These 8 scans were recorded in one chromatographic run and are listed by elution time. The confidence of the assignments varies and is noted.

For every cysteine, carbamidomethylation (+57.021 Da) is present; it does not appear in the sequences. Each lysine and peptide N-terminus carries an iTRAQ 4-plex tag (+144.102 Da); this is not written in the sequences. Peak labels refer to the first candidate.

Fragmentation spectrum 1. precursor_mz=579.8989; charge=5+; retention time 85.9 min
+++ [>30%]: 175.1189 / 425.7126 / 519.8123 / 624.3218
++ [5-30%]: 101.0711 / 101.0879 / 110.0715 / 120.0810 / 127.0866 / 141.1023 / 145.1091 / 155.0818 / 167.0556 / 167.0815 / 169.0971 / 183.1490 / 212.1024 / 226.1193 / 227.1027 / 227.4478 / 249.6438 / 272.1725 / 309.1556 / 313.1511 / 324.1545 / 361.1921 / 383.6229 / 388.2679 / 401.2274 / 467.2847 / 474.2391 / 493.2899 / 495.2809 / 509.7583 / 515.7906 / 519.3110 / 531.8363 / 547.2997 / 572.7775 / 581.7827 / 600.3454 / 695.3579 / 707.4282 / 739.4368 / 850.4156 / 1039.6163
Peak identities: 175.1189 = y1, 600.3454 = y5, 495.2809 = b3, 624.3218 = b4, 361.1921 = b5 2+, 850.4156 = b6, 425.7126 = b6 2+, 474.2391 = b7 2+, 509.7583 = b8 2+, 581.7827 = b10 2+, 519.8123 = y8-H3PO4 2+, 739.4368 = y13-H3PO4 2+, 572.7775 = b10-H2O 2+, 467.2847 = a3, 127.0866 = internal PG-CO, 141.1023 = internal PA-CO, 155.0818 = internal PG, 169.0971 = internal PA, 226.1193 = internal PGA, 227.1027 = internal EP, 313.1511 = internal PSQ, 324.1545 = internal PEP, 101.0711 = immonium Q, 110.0715 = immonium H, 145.1091 = intact tag
Match: VNHEPEPASGASPGATIPKS[+79.9663]PSQLR 90%
Cleavages seen: 9 of 24; Protein: Myc box-dependent-interacting protein 1 (Bin1, O08539); Organism: Mus musculus; Precursor neutral mass: 2894.458 Da; Stretches of unproven order: V1-H3, S9-G10, A11-S20, P21-L24

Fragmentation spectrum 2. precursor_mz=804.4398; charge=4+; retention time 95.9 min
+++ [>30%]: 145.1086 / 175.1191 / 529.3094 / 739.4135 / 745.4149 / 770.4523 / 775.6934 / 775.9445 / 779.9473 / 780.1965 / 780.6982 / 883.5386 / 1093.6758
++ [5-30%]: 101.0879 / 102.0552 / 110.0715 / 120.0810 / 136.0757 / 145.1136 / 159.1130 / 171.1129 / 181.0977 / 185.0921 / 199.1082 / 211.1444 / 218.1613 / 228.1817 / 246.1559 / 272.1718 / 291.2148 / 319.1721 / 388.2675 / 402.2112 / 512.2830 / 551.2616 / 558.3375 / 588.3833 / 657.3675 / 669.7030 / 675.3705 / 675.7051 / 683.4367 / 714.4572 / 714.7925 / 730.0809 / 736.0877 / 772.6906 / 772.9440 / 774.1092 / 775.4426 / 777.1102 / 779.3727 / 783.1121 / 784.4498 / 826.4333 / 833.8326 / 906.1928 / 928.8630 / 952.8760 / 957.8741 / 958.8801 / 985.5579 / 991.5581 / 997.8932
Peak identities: 175.1191 = y1, 319.1721 = y3, 529.3094 = y5, 657.3675 = y6, 770.4523 = y7, 883.5386 = y8, 1093.6758 = y10, 683.4367 = y11 2+, 833.8326 = y18 3+, 246.1559 = b1, 512.2830 = y5-NH3, 402.2112 = b3-H3PO4, 218.1613 = a1, 779.9473 = p-H3PO4 4+, 102.0552 = immonium E, 145.1086 = intact tag, 780.1965 = p-H3PO4 4+ isotope
Match: TS[+79.9663]SSETEEKKTEKPLILQPLGSR 40%; TSS[+79.9663]SETEEKKTEKPLILQPLGSR 35%; TSSS[+79.9663]ETEEKKTEKPLILQPLGSR 10%; TSSSET[+79.9663]EEKKTEKPLILQPLGSR 5%
The doubt is over which residue is modified.
Protein: CD2-associated protein (Cd2ap, Q9JLQ0); Organism: Mus musculus; Precursor neutral mass: 3213.730 Da

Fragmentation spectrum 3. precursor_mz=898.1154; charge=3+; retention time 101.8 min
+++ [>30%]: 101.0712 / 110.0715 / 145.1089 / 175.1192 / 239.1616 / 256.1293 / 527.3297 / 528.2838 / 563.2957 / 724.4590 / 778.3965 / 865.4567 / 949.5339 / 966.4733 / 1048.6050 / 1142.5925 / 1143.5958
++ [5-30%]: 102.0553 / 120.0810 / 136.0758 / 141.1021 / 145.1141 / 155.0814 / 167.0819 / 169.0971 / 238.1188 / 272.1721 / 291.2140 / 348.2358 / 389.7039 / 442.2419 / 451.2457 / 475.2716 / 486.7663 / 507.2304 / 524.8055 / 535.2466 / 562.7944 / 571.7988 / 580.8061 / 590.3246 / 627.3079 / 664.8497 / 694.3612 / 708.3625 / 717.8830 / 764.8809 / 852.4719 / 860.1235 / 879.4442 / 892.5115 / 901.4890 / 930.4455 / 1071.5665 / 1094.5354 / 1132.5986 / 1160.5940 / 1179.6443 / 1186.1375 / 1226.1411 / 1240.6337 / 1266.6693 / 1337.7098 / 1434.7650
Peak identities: 175.1192 = y1, 563.2957 = y5, 892.5115 = y7, 949.5339 = y8, 475.2716 = y8 2+, 1048.6050 = y9, 524.8055 = y9 2+, 1179.6443 = y10, 590.3246 = y10 2+, 1266.6693 = y11, 1337.7098 = y12, 1434.7650 = y13, 717.8830 = y13 2+, 901.4890 = b7-H3PO4, 451.2457 = b7-H3PO4 2+, 486.7663 = b8-H3PO4 2+, 1160.5940 = b10-H3PO4, 580.8061 = b10-H3PO4 2+, 664.8497 = b12-H3PO4 2+, 708.3625 = b13-H3PO4 2+, 865.4567 = p-H3PO4 3+, 238.1188 = internal SPA-H2O, 256.1293 = internal SPA, 102.0553 = immonium E, 120.0810 = immonium F, 145.1089 = intact tag
Match: S[+79.9663]RTESITATSPASMVGGKPGSFR 60%; SRT[+79.9663]ESITATSPASMVGGKPGSFR 20%; SRTES[+79.9663]ITATSPASMVGGKPGSFR 15%; SRTESIT[+79.9663]ATSPASMVGGKPGSFR 5%
The doubt is over which residue is modified.
Protein: Insulin receptor substrate 1 (Irs1, P35569); Organism: Mus musculus; Precursor neutral mass: 2691.324 Da

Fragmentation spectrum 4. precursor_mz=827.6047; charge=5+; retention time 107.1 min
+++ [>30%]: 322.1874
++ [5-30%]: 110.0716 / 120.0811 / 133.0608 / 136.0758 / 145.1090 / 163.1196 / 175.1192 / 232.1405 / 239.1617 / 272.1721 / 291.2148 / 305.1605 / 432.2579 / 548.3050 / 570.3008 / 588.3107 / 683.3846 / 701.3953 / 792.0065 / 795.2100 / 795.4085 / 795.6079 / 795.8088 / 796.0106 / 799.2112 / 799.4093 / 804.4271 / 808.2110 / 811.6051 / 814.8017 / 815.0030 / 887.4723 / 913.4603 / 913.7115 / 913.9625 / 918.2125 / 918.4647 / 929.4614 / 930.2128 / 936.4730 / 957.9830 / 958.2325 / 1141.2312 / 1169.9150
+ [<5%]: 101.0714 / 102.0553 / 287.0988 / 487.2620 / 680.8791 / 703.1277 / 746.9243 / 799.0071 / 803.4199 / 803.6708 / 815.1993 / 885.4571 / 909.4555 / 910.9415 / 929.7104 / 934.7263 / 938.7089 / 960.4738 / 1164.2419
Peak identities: 175.1192 = y1, 322.1874 = y2, 232.1405 = b1, 432.2579 = b3, 548.3050 = b8 2+, 305.1605 = y2-NH3, 680.8791 = b11-H3PO4 2+, 814.8017 = p-CH4SO 5+, 101.0714 = immonium Q, 102.0553 = immonium E, 110.0716 = immonium H, 120.0811 = immonium F, 136.0758 = immonium Y, 145.1090 = intact tag, 815.0030 = p-CH4SO 5+ isotope, 815.1993 = p-CH4SO 5+ 2nd isotope
Match: SSILQHERPVS[+79.9663]IYQSSIDRSLERPSSSASM[+15.9949]AGDFR 20%; SSILQHERPVSIY[+79.9663]QSSIDRSLERPSSSASM[+15.9949]AGDFR 10%
The doubt is over which residue is modified.
Precursor neutral mass: 4132.987 Da

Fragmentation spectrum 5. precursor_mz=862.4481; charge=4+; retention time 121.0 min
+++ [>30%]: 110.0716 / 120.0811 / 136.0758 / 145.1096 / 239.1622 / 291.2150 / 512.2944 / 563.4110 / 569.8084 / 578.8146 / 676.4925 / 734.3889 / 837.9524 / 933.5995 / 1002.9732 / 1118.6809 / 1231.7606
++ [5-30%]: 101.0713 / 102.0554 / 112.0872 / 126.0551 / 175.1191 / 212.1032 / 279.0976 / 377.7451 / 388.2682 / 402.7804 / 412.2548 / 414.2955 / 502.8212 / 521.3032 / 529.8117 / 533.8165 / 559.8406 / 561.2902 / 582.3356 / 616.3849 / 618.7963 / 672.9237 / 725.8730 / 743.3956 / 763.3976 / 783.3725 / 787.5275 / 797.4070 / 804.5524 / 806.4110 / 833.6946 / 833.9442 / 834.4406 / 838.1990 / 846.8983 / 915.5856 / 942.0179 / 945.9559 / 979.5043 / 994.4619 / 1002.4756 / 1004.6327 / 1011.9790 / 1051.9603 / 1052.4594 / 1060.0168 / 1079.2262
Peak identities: 291.2150 = y1, 563.4110 = y2, 676.4925 = y3, 804.5524 = y4, 402.7804 = y4 2+, 933.5995 = y5, 1004.6327 = y6, 502.8212 = y6 2+, 1118.6809 = y7, 559.8406 = y7 2+, 1231.7606 = y8, 616.3849 = y8 2+, 672.9237 = y9 2+, 414.2955 = b2, 377.7451 = b5 2+, 561.2902 = b8 2+, 618.7963 = b9 2+, 725.8730 = b11 2+, 783.3725 = b12 2+, 994.4619 = b16 2+, 1051.9603 = b17 2+, 787.5275 = y4-NH3, 915.5856 = y5-H2O, 412.2548 = b6-H3PO4 2+, 512.2944 = b8-H3PO4 2+, 569.8084 = b9-H3PO4 2+, 734.3889 = b12-H3PO4 2+, 806.4110 = b14-H3PO4 2+, 846.8983 = b14-NH3 2+, 1002.9732 = b17-H3PO4 2+, 837.9524 = p-H3PO4 4+, 279.0976 = internal YD, 101.0713 = immonium Q, 102.0554 = immonium E, 112.0872 = immonium R-NH3, 136.0758 = immonium Y, 145.1096 = intact tag, 838.1990 = p-H3PO4 4+ isotope, 1052.4594 = b17 2+ isotope
Match: LRPSRS[+79.9663]AEDLTDGSYDDILNAEQLKK 85%; LRPS[+79.9663]RSAEDLTDGSYDDILNAEQLKK 10%
The doubt is over which residue is modified.
Cleavages seen: 16 of 25; Protein: Armadillo repeat-containing protein 10 (Armc10, Q9D0L7); Organism: Mus musculus; Precursor neutral mass: 3445.763 Da; Stretches of unproven order: L1-R2, P3-R5, S6-E8, L10-T11, G13-D16

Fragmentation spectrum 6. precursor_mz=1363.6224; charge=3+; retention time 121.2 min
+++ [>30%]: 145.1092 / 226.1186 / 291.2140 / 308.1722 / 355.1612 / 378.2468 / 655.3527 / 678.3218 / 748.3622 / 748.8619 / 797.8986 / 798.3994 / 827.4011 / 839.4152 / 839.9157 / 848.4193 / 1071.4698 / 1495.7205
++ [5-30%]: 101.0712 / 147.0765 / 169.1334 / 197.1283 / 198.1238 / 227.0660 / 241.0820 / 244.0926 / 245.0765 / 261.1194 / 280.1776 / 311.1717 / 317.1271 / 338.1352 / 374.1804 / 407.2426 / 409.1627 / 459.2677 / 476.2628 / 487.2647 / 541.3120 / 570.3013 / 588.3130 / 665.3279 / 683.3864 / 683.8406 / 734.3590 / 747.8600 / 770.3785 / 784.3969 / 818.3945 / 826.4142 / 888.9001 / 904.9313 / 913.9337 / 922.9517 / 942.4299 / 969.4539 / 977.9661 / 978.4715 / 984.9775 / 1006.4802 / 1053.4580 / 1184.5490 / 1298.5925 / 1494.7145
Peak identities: 291.2140 = y1, 378.2468 = y2, 541.3120 = y3, 655.3527 = y4, 770.3785 = y5, 827.4011 = y6, 942.4299 = y7, 1071.4698 = y8, 1184.5490 = y9, 1298.5925 = y10, 1494.7145 = y12, 747.8600 = y12 2+, 308.1722 = b1, 407.2426 = b2, 1053.4580 = y8-H2O, 476.2628 = b3-H3PO4, 678.3218 = b5-H3PO4, 683.8406 = b10-H3PO4 2+, 1495.7205 = b11-H3PO4, 748.3622 = b11-H3PO4 2+, 797.8986 = b12-H3PO4 2+, 848.4193 = b13-H3PO4 2+, 888.9001 = b13-NH3 2+, 913.9337 = b14-H3PO4 2+, 977.9661 = b15-H3PO4 2+, 1006.4802 = b16-H3PO4 2+, 280.1776 = a1, 169.1334 = internal PV-CO, 197.1283 = internal PV, 198.1238 = internal PQ-CO, 226.1186 = internal PQ, 227.0660 = internal ED-H2O, 245.0765 = internal ED, 311.1717 = internal PVN, 317.1271 = internal MQG, 355.1612 = internal PQE, 665.3279 = internal PQEPVN, 101.0712 = immonium Q, 145.1092 = intact tag, 748.8619 = b11-H3PO4 2+ isotope, 798.3994 = b12-H3PO4 2+ isotope, 978.4715 = b15-H3PO4 2+ isotope
Match: YVS[+79.9663]SDGTEKEEVTMQGMPQEPVNIEDGDNYSK 70%; YVSS[+79.9663]DGTEKEEVTMQGMPQEPVNIEDGDNYSK 25%
The doubt is over which residue is modified.
Protein: Ankyrin-2 (Ank2, Q8C8R3); Organism: Mus musculus; Precursor neutral mass: 4087.845 Da

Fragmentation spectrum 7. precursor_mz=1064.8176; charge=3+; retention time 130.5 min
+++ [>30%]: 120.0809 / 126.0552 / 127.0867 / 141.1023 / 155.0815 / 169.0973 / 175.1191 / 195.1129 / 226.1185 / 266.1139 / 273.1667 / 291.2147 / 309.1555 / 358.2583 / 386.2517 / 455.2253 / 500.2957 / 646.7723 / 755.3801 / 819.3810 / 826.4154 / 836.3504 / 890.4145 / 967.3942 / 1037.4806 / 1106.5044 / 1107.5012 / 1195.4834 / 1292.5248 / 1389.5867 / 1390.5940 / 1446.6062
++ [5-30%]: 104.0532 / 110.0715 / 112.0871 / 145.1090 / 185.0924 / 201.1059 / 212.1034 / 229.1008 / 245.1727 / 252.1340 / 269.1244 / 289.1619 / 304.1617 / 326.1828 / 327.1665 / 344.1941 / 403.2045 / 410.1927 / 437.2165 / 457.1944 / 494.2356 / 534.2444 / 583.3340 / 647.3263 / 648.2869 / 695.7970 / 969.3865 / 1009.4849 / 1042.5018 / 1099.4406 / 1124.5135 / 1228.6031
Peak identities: 175.1191 = y1, 289.1619 = y2, 403.2045 = y3, 534.2444 = y4, 648.2869 = y5, 836.3504 = y7, 967.3942 = y8, 1195.4834 = y10, 1292.5248 = y11, 646.7723 = y11 2+, 1389.5867 = y12, 1446.6062 = y13, 273.1667 = b2, 386.2517 = b3, 500.2957 = b4, 647.3263 = b5, 819.3810 = b7, 890.4145 = b8, 1037.4806 = b9, 1124.5135 = b10, 583.3340 = b5-CH4SO, 755.3801 = b7-CH4SO, 826.4154 = b8-CH4SO, 1106.5044 = b10-H2O, 1228.6031 = b12-CH4SO, 245.1727 = a2, 358.2583 = a3, 1009.4849 = a9, 127.0867 = internal GP-CO, 141.1023 = internal PA-CO, 155.0815 = internal GP, 169.0973 = internal PA, 185.0924 = internal SP, 195.1129 = internal PP, 201.1059 = internal PM-CO, 226.1185 = internal PAG, 229.1008 = internal PM, 252.1340 = internal GPP, 327.1665 = internal PAGT, 455.2253 = internal PAGTQ, 457.1944 = internal PPMM, 104.0532 = immonium M, 112.0871 = immonium R-NH3, 120.0809 = immonium F, 145.1090 = intact tag, 1107.5012 = b10-H2O isotope, 1390.5940 = y12 isotope
Match: GAINM[+15.9949]GDAFSPAPAGTQGPPPMMGMNMNNR 99%
Cleavages seen: 19 of 29; Protein: Paraspeckle component 1 (Pspc1, Q8R326); Organism: Mus musculus; Precursor neutral mass: 3191.431 Da; Stretches of unproven order: G1-A2, G6-D7, P11-Q17, P21-M22, G24-M25

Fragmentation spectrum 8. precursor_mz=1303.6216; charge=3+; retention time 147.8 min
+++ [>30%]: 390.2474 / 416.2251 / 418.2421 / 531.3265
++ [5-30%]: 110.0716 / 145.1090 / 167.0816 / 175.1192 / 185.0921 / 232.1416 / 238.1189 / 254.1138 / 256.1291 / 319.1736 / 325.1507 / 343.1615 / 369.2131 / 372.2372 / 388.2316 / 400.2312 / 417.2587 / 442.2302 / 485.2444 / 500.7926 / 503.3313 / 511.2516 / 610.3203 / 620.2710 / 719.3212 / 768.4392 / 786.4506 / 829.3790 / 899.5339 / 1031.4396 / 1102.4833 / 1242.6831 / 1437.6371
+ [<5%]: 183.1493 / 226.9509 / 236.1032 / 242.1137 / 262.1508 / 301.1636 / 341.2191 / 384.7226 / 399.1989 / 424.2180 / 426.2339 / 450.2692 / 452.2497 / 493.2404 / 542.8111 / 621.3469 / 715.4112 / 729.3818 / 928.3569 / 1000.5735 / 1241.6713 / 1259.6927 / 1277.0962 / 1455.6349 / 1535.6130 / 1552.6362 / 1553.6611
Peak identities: 175.1192 = y1, 262.1508 = y2, 416.2251 = y4, 1535.6130 = y15, 232.1416 = b1, 319.1736 = b2, 418.2421 = b3, 531.3265 = b4, 715.4112 = b6, 786.4506 = b7, 899.5339 = b8, 1000.5735 = b9, 1259.6927 = b12, 399.1989 = y4-NH3, 485.2444 = y5-H3PO4, 829.3790 = y9-H3PO4, 1031.4396 = y11-H3PO4, 1102.4833 = y12-H3PO4, 620.2710 = y13-H3PO4 2+, 1437.6371 = y15-H3PO4, 719.3212 = y15-H3PO4 2+, 301.1636 = b2-H2O, 400.2312 = b3-H2O, 768.4392 = b7-H2O, 390.2474 = a3, 503.3313 = a4, 167.0816 = internal PS-H2O, 185.0921 = internal PS, 238.1189 = internal PSA-H2O, 242.1137 = internal PGS, 256.1291 = internal PSA, 343.1615 = internal SAPS, 369.2131 = internal LPSA, 442.2302 = internal PSSAV, 110.0716 = immonium H, 145.1090 = intact tag
Match: SSVLPSALTTSAPSSAVSVVSSVDPTHASDTGGES[+79.9663]PGSR 95%
Cleavages seen: 13 of 38; Protein: Lipopolysaccharide-responsive and beige-like anchor protein (Lrba, Q9ESE1); Organism: Mus musculus; Precursor neutral mass: 3907.843 Da; Stretches of unproven order: P5-S6, T10-A12, P13-D24, P25-S35, P36-G37

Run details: Derived from Mus musculus. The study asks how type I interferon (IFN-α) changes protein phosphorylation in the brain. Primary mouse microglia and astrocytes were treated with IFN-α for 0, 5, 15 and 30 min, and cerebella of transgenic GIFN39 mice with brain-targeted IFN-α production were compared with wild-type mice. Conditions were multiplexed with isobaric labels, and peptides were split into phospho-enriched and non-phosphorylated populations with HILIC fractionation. Conditions of this sample: material: primary astrocytes; extract: singly phosphorylated peptides; fraction: 2. Protein cleavage by trypsin. The spectra were recorded on Q Exactive.